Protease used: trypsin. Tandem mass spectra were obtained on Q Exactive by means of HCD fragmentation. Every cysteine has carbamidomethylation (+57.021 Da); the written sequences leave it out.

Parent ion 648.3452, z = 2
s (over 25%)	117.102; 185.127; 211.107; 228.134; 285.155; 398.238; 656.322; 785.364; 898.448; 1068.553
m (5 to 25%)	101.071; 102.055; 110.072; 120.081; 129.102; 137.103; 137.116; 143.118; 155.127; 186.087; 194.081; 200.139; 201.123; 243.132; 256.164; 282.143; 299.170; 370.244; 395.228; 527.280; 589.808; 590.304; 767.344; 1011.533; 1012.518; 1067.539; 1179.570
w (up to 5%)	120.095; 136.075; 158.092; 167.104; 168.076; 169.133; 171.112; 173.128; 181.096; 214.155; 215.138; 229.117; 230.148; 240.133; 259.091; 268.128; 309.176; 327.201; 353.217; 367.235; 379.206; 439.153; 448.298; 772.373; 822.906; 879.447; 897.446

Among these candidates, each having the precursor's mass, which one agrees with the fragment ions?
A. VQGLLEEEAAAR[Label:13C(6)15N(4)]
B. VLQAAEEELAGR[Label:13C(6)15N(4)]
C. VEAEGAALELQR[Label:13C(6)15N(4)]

VQGLLEEEAAAR[Label:13C(6)15N(4)], candidate A.

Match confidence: 99%
Fragment assignments:
* 101.071 = imm(Q)
* 102.055 = imm(E)
* 143.118 = internal-GL-CO
* 158.092 = internal-QG-CO
* 171.112 = internal-GL
* 185.127 = y1
* 186.087 = internal-QG
* 200.139 = a2
* 211.107 = b2-NH3
* 215.138 = internal-LE-CO
* 228.134 = b2
* 243.132 = internal-LE
* 256.164 = y2
* 259.091 = internal-EE
* 268.128 = b3-NH3
* 285.155 = b3
* 299.170 = internal-QGL
* 327.201 = y3
* 370.244 = a4
* 398.238 = b4
* 527.280 = y5
* 589.808 = y11-H2O(2+)
* 590.304 = y11-H2O(2+)+i
* 656.322 = y6
* 785.364 = y7
* 898.448 = b8
* 1011.533 = y9
* 1068.553 = y10